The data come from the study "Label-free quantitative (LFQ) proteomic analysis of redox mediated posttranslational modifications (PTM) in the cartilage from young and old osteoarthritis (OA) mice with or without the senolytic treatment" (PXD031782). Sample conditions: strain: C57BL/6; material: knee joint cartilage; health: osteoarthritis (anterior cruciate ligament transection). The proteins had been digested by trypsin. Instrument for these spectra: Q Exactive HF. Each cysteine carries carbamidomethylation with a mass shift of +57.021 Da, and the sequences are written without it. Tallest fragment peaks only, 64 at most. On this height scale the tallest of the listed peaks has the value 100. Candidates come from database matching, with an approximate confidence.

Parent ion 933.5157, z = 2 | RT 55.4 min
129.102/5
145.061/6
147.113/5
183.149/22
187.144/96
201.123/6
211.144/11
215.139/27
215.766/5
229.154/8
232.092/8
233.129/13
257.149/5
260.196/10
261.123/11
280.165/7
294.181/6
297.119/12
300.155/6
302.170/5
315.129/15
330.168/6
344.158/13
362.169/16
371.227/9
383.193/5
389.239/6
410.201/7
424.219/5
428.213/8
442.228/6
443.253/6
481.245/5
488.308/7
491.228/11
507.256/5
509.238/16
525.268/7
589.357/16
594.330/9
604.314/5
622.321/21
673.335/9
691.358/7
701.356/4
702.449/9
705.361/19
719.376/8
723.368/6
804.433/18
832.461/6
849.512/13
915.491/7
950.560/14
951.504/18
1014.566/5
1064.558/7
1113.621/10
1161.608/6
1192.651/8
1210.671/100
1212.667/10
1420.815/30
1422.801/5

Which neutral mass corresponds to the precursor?
(m/z − 1.00728) × 2 = 1865.017 Da.

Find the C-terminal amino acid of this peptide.
Lysine [K].

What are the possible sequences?
TISGSPLPYTFITVEIK - 0.99

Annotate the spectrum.
| m/z | ion |
|---|---|
| 147.113 | y1 |
| 260.196 | y2 |
| 389.239 | y3 |
| 488.308 | y4 |
| 589.357 | y5 |
| 702.449 | y6 |
| 849.512 | y7 |
| 950.560 | y8 |
| 1113.621 | y9 |
| 1210.671 | y10 |
| 1420.815 | y12 |
| 215.139 | b2 |
| 302.170 | b3 |
| 129.102 | y1-H2O |
| 371.227 | y3-H2O |
| 1192.651 | y10-H2O |
| 428.213 | b5-H2O |
| 525.268 | b6-H2O |
| 187.144 | a2 |
| 145.061 | internal SG |
| 183.149 | internal PL-CO |
| 201.123 | internal IS |
| 211.144 | internal PL |
| 232.092 | internal SGS |
| 233.129 | internal PY-CO |
| 261.123 | internal PY |
| 330.168 | internal TVE |
| 344.158 | internal PYT-H2O |
| 362.169 | internal PYT |
| 443.253 | internal ITVE |
| 509.238 | internal PYTF |
| 622.321 | internal PYTFI |
| 719.376 | internal PLPYTF |
| 723.368 | internal PYTFIT |

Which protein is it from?
Pregnancy zone protein (Pzp, Q61838), residues 90 to 106 (shared; other genes: 1).